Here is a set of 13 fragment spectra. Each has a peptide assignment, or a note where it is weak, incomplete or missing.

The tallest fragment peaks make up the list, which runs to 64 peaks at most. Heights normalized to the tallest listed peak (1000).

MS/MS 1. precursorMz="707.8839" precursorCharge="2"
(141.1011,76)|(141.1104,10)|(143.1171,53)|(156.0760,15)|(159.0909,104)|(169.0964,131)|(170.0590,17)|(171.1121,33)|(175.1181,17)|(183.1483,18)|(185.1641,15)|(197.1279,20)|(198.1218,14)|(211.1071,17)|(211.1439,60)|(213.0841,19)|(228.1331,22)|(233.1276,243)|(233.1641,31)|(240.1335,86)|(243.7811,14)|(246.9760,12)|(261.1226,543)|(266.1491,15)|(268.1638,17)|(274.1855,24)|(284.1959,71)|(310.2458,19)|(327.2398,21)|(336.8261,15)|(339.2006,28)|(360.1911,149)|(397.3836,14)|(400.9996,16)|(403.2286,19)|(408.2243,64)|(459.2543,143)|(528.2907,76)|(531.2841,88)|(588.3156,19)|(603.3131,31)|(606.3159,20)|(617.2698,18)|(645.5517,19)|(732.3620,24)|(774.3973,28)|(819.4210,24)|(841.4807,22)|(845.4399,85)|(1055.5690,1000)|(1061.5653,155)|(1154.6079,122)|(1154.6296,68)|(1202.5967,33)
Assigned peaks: {"175.1181": "y1 +R", "274.1855": "y2 +V", "403.2286": "y3 +E", "603.3131": "y5 +AE", "732.3620": "y6 +E", "845.4399": "y7 +L", "1055.5690": "y9 +PL", "528.2907": "y9^2", "1154.6296": "y10 +V", "261.1226": "b2 +PY", "360.1911": "b3 +V", "233.1276": "a2", "183.1483": "int PL-28", "197.1279": "int VP", "211.1439": "int PL"}
Ranked matches:
1. PYVPLLEAEEVR, 99%

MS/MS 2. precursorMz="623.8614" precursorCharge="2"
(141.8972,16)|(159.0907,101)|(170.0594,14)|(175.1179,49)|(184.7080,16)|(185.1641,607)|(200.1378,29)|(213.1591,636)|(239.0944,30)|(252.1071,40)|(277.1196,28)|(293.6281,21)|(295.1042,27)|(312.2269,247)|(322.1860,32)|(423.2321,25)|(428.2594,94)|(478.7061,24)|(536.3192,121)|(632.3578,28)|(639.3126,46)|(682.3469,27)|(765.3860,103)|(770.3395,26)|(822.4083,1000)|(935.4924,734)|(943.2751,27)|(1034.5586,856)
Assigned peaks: {"175.1179": "y1 +R", "322.1860": "y2 +F", "423.2321": "y3 +T", "536.3192": "y4 +I", "765.3860": "y6 +ND", "822.4083": "y7 +G", "935.4924": "y8 +I", "1034.5586": "y9 +V", "213.1591": "b2 +VI", "312.2269": "b3 +V", "185.1641": "a2"}
Ranked matches:
1. VIVIGNDITFR, 99%

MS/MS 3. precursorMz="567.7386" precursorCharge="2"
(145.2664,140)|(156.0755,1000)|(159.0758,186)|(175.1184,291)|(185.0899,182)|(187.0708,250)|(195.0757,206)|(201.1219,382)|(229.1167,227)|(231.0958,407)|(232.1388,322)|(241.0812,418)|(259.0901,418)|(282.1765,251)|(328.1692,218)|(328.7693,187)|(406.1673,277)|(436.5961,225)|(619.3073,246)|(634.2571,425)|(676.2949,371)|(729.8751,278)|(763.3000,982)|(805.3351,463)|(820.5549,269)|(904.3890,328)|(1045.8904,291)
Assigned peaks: {"156.0755": "y1 +H", "406.1673": "y3 +SY", "634.2571": "y5 +NN", "763.3000": "y6 +E", "259.0901": "b2 +EE", "241.0812": "b2-18", "231.0958": "a2"}
Ranked matches:
1. EEIENNSYH, 99%

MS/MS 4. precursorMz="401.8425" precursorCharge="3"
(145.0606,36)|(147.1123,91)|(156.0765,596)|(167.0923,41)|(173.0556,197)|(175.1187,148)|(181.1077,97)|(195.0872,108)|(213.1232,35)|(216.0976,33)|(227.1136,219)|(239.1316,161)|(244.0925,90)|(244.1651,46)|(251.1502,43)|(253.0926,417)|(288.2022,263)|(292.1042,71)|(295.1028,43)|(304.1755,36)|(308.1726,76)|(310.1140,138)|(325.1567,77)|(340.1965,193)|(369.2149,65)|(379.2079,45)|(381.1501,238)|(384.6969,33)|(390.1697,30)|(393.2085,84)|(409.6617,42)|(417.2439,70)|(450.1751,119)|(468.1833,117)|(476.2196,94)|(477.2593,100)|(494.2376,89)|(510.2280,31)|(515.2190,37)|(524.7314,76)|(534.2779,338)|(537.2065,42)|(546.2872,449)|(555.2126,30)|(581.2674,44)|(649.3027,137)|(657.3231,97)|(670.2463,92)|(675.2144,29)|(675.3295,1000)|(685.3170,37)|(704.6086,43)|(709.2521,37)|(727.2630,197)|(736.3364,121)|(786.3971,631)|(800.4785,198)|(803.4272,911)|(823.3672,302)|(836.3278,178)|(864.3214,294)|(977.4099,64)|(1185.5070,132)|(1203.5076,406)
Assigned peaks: {"156.0765": "y1 +H", "227.1136": "y2 +A", "340.1965": "y3 +L", "477.2593": "y4 +H", "239.1316": "y4^2", "534.2779": "y5 +G", "649.3027": "y6 +D", "325.1567": "y6^2", "736.3364": "y7 +S", "823.3672": "y8 +S", "476.2196": "y10^2 +GA", "253.0926": "b2 +HD", "310.1140": "b3 +G", "381.1501": "b4 +A", "468.1833": "b5 +S", "555.2126": "b6 +S", "670.2463": "b7 +D", "727.2630": "b8 +G", "864.3214": "b9 +H", "977.4099": "b10 +L", "292.1042": "b3-18", "450.1751": "b5-18", "537.2065": "b6-18", "709.2521": "b8-18", "836.3278": "a9", "1203.5076": "precursor", "145.0606": "int DG-28", "167.0923": "int GH-28", "173.0556": "int DG", "195.0872": "int GH", "216.0976": "int GAS", "244.0925": "int DGA", "251.1502": "int HL", "308.1726": "int GHL", "379.2079": "int GHLA"}
Ranked matches:
1. HDGASSDGHLAH, 99%

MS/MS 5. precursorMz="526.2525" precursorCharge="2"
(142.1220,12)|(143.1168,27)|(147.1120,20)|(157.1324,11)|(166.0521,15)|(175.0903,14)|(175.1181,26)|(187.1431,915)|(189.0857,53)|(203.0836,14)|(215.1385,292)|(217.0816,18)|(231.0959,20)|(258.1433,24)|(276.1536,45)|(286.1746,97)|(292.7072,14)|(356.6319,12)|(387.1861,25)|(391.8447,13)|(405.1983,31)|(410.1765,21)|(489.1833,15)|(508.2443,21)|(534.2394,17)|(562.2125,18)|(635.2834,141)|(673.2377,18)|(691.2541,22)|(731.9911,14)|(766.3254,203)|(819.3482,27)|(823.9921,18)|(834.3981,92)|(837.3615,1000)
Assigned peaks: {"147.1120": "y1 +K", "276.1536": "y2 +E", "405.1983": "y3 +E", "534.2394": "y4 +E", "635.2834": "y5 +T", "766.3254": "y6 +M", "837.3615": "y7 +A", "215.1385": "b2 +TL", "286.1746": "b3 +A", "258.1433": "y2-18", "387.1861": "y3-18", "819.3482": "y7-18", "410.1765": "y7-18^2", "187.1431": "a2", "175.0903": "int AM-28", "203.0836": "int AM", "231.0959": "int TE", "489.1833": "int TEEE"}
Ranked matches:
1. TLAMTEEEK, 99%

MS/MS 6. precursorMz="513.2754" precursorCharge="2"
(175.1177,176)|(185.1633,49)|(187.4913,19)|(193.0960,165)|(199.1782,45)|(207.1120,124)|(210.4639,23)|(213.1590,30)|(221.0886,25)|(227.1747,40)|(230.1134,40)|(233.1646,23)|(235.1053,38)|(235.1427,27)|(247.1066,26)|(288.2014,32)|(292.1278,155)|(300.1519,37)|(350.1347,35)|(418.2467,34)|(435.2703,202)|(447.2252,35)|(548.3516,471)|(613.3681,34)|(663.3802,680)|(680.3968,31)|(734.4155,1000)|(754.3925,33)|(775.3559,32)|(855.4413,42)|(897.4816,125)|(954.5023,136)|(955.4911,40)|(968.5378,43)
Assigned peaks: {"175.1177": "y1 +R", "288.2014": "y2 +L", "435.2703": "y3 +F", "548.3516": "y4 +I", "663.3802": "y5 +D", "734.4155": "y6 +A", "897.4816": "y7 +Y", "954.5023": "y8 +G", "292.1278": "b3 +AGY", "418.2467": "y3-17", "207.1120": "int YA-28", "235.1053": "int YA", "300.1519": "int ADI", "350.1347": "int YAD", "447.2252": "int ADIF"}
Ranked matches:
1. AGYADIFLR, 99%

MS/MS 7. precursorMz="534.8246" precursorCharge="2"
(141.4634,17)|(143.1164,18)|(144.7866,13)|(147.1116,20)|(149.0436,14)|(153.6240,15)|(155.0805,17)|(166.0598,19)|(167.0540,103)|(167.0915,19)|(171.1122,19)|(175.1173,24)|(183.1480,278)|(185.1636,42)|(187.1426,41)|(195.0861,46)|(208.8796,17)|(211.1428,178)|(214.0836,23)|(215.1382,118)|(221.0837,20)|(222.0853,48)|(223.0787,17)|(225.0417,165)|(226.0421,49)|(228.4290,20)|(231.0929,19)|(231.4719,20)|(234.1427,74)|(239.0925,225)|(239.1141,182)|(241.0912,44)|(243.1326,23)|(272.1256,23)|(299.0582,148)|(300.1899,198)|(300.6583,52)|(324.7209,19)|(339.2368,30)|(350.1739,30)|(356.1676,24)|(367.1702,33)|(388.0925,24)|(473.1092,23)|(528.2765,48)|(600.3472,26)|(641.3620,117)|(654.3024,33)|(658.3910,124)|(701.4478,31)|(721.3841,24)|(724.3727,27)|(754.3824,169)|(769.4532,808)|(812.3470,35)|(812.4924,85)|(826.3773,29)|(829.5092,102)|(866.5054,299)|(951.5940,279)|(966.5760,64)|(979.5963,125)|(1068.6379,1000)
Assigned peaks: {"300.1899": "y3 +PIA", "528.2765": "b4", "641.3620": "b5 +L", "769.4532": "b6 +K", "866.5054": "b7 +P", "979.5963": "b8 +I", "951.5940": "a8", "1068.6379": "precursor", "339.2368": "int LKP"}
Ranked matches:
1. LREELKPIA, 95%

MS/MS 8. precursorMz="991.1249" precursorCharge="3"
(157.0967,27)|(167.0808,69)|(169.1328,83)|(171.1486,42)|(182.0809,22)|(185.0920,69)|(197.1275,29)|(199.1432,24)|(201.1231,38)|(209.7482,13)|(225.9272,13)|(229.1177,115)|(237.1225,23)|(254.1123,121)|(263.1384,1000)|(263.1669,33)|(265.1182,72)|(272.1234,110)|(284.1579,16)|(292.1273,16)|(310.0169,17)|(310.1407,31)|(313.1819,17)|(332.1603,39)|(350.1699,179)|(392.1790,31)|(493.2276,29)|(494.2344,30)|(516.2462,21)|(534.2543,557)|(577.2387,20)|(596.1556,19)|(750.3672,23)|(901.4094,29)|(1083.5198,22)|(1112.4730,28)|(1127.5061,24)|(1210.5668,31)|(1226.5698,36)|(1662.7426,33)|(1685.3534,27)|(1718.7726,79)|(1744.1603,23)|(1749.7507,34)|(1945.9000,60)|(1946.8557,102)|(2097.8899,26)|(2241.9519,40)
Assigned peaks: {"263.1384": "y2 +PF", "350.1699": "y3 +S", "534.2543": "y5 +PS", "229.1177": "b2 +VE", "392.1790": "b3 +Y", "493.2276": "b4 +T", "1718.7726": "b15", "332.1603": "y3-18", "516.2462": "y5-18", "901.4094": "b16-18^2", "201.1231": "a2", "157.0967": "int SP-28", "167.0808": "int SP-18", "169.1328": "int PV-28", "185.0920": "int SP", "197.1275": "int PV", "237.1225": "int YT-28", "254.1123": "int PSS-18", "265.1182": "int YT", "272.1234": "int PSS", "284.1579": "int SPV"}
Ranked matches:
1. VEYTPYEEGLHSVDVTYDGSPVPSSPF, 90%

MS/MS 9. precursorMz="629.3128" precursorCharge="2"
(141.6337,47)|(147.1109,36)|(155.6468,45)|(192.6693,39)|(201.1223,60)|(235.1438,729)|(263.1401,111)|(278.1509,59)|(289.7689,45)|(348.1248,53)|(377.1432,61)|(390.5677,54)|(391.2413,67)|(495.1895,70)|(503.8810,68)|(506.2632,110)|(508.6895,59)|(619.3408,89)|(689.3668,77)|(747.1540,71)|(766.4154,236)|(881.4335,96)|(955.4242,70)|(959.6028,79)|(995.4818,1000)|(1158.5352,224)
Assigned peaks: {"147.1109": "y1 +K", "278.1509": "y2 +M", "391.2413": "y3 +I", "506.2632": "y4 +D", "619.3408": "y5 +L", "766.4154": "y6 +F", "881.4335": "y7 +D", "995.4818": "y8 +N", "1158.5352": "y9 +Y", "263.1401": "b2 +VY", "235.1438": "a2", "377.1432": "int NDF"}
Ranked matches:
1. VYNDFLDIMK, 99%

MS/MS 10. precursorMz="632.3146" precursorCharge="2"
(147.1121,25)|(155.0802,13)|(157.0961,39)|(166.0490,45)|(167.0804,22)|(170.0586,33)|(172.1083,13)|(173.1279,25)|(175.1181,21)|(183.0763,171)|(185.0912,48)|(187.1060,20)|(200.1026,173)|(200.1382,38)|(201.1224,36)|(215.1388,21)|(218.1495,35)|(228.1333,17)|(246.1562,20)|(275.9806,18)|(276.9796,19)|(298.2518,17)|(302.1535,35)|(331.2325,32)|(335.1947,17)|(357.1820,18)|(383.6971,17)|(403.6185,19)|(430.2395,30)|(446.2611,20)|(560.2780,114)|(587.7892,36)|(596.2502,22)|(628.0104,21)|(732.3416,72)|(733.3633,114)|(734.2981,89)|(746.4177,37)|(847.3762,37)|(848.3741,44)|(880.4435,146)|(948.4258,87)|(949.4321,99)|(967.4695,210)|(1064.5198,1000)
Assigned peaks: {"147.1121": "y1 +K", "218.1495": "y2 +A", "331.2325": "y3 +I", "446.2611": "y4 +D", "733.3633": "y7 +SAE", "880.4435": "y8 +F", "967.4695": "y9 +S", "1064.5198": "y10 +P", "200.1026": "b2 +AQ", "200.1382": "y2-18", "201.1224": "y2-17", "587.7892": "y11-18^2", "183.0763": "b2-17", "172.1083": "a2", "157.0961": "int PS-28", "167.0804": "int PS-18", "185.0912": "int PS"}
Ranked matches:
1. AQPSFSAEDIAK, 99%

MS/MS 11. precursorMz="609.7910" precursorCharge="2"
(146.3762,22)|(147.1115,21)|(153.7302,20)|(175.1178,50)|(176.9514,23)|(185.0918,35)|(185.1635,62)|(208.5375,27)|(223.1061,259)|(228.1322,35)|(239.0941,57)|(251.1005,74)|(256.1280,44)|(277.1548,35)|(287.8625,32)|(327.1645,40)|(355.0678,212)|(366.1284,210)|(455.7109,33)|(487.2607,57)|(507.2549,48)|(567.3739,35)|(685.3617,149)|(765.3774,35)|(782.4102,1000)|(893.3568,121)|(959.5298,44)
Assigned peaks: {"175.1178": "y1 +R", "487.2607": "y5", "685.3617": "y7 +PT", "782.4102": "y8 +P", "251.1005": "b2 +SY", "366.1284": "b3 +D", "765.3774": "y8-17", "223.1061": "a2", "185.0918": "int PS"}
Ranked matches:
1. SYDAPPTPSGAR, 99%

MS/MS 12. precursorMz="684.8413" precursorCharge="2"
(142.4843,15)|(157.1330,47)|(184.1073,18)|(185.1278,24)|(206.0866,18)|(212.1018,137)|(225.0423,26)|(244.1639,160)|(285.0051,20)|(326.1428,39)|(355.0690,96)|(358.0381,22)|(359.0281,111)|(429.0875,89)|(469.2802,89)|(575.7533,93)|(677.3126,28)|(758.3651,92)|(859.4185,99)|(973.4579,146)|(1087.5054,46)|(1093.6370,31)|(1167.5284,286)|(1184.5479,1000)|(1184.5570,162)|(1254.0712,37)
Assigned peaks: {"244.1639": "y2 +PK", "469.2802": "y4 +PQ", "758.3651": "y7 +S(+27.99)SS", "859.4185": "y8 +T", "973.4579": "y9 +N", "1087.5054": "y10 +N", "1184.5570": "y11 +P", "185.1278": "b2 +AL", "1167.5284": "y11-17", "157.1330": "a2"}
Ranked matches:
1. ALPNNTS(+27.99)SSPQPK, 30%
2. ALPNNTSS(+27.99)SPQPK, 30%
3. ALPNNTSSS(+27.99)PQPK, 30%
The fragments leave the site open.

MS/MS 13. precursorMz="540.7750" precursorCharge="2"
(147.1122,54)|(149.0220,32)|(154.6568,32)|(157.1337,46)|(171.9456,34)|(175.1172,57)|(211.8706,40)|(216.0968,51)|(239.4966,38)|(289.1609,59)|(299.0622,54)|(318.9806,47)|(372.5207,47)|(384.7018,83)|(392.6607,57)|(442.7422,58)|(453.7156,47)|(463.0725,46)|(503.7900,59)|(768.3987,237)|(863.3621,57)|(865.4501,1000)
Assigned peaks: {"175.1172": "y1 +R", "289.1609": "y2 +N", "768.3987": "y7", "384.7018": "y7^2", "865.4501": "y8 +P", "216.0968": "b2 +SQ"}
Ranked matches:
1. SQPPAVPDNR, 70%
2. none of these, 30%

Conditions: The sample was obtained from Homo sapiens. HCT116 cells, doxorubicin 1 µM and biotin 50 µM for 24 h, RIPA lysis, streptavidin bead enrichment of biotinylated proteins, on-bead trypsin digestion, label-free LC-MS/MS on Q Exactive (HCD). Protein digestion was performed with trypsin. Measurements were performed with Q Exactive as the instrument. These are deconvoluted peaks, so an ion of higher charge, the precursor included, can appear at its 1+ m/z.